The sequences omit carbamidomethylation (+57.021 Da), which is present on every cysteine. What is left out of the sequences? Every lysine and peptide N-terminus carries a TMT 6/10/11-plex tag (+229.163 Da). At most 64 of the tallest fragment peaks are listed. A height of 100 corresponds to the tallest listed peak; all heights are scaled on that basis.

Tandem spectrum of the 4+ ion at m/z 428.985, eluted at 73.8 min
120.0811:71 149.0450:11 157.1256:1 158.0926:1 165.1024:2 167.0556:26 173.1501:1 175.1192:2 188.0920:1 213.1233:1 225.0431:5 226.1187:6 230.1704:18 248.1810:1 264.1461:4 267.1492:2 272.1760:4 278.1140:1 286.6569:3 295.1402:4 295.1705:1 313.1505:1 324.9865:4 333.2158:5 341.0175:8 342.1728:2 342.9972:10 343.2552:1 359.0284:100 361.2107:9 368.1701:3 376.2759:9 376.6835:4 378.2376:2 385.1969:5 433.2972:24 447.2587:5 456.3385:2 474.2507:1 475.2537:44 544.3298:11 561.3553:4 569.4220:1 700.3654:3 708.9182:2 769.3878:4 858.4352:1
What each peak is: 120.0811 is imm F | 226.1187 is internal PQ | 230.1704 is intact tag | 295.1402 is internal PQS-H2O | 313.1505 is internal PQS | 333.2158 is a1 | 361.2107 is b1 | 376.2759 is y1 | 433.2972 is y2 | 447.2587 is a2 | 475.2537 is b2 | 544.3298 is y3-NH3 | 561.3553 is y3 | 700.3654 is b4 | 769.3878 is b5-H2O | 858.4352 is b6
Sequence: MNPQSAFFQGK
ID confidence: near certain
Modifications: only the fixed ones
Calculated monoisotopic mass: 1711.9122 Da
Explained intensity: 50%
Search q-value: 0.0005
Protein match: Sterol carrier protein 2 (Scp2, P32020)
Measured neutral mass: 1711.911 Da

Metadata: The sample is from Mus musculus. Recorded for this sample: material: liver. Protease: trypsin. Which instrument? Q Exactive HF.